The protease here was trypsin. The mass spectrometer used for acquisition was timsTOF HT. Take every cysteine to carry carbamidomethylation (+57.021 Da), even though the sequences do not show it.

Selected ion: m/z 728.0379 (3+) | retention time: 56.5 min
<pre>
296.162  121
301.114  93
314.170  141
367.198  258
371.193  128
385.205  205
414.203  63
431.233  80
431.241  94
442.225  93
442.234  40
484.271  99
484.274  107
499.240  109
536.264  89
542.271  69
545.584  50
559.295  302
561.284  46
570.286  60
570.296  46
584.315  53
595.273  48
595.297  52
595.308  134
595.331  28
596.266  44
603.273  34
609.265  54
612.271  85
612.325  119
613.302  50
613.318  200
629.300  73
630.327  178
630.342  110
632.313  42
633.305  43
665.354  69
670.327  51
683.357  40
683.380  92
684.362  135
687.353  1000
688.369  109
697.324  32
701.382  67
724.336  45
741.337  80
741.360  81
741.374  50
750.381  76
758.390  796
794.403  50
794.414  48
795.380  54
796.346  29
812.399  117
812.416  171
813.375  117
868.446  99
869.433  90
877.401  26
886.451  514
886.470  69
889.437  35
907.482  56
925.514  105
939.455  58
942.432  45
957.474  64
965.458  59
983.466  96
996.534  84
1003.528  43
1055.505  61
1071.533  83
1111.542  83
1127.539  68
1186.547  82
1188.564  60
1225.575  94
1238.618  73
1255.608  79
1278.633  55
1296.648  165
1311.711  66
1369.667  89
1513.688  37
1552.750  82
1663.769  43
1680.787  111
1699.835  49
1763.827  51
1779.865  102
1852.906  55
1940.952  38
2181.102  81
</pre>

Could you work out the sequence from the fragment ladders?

The precursor is at m/z 728.0379, its charge is 3+, and its neutral mass is 2181.092 Da.

Start at 19.018 (water plus a proton) and follow the y series from the C-terminus:
y? 431.233: +412.215 = an unread stretch
y? 559.295: +128.062 = Q
y? 630.327: +71.032 = A
y? 687.353: +57.026 = G
y? 758.390: +71.037 = A
y? 886.451: +128.061 = Q
y? 957.474: +71.023 = A
y? 1071.533: +114.059 = N
y? 1186.547: +115.014 = D
Subtract the last y ion from the whole peptide (MH+): 995.55 = an unread stretch

b ions: N-terminus first, starting mass one proton (1.007):
b? 314.170: +313.163 = an unread stretch
b? 385.205: +71.035 = A
b? 484.274: +99.069 = V
b? 613.318: +129.044 = E
b? 684.362: +71.044 = A
b? 812.416: +128.054 = Q
b? 925.514: +113.098 = L/I
b? 996.534: +71.020 = A
b? 1111.542: +115.008 = D
b? 1552.750: +441.208 = an unread stretch

So far the sequence reads [gap 313.163]AVEAQLADNAQAGAQ[gap 412.215], with masses in place of the unread parts. L = Leu or Ile.

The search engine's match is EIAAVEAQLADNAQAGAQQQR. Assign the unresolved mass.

313.163 Da is EIA, whose residues add up to 313.164.
412.215 Da is QQR, whose residues add up to 412.218.
Peptide mass: 2181.077 Da (calculated).

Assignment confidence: 0.99
Labelled peaks: 296.162 [b3-H2O] | 301.114 [internal-ADN] | 314.170 [b3] | 367.198 [b4-H2O] | 371.193 [internal-AAVE] | 385.205 [b4] | 414.203 [y3-NH3] | 431.233 [y3] | 484.274 [b5] | 536.264 [y10^2+] | 542.271 [y4-NH3] | 559.295 [y4] | 595.308 [b6-H2O] | 613.302 [y5-NH3] | 613.318 [b6] | 629.300 [y12^2+] | 630.327 [y5] | 670.327 [y6-NH3] | 684.362 [b7] | 687.353 [y6] | 741.360 [y7-NH3] | 758.390 [y7] | 794.403 [b8-H2O] | 795.380 [b8-NH3] | 812.416 [b8] | 869.433 [y8-NH3] | 886.451 [y8] | 907.482 [b9-H2O] | 925.514 [b9] | 957.474 [y9] | 996.534 [b10] | 1071.533 [y10] | 1111.542 [b11] | 1186.547 [y11] | 1278.633 [b13-H2O] | 1296.648 [b13] | 1552.750 [b16] | 1680.787 [y16-H2O] | 1779.865 [y17-H2O]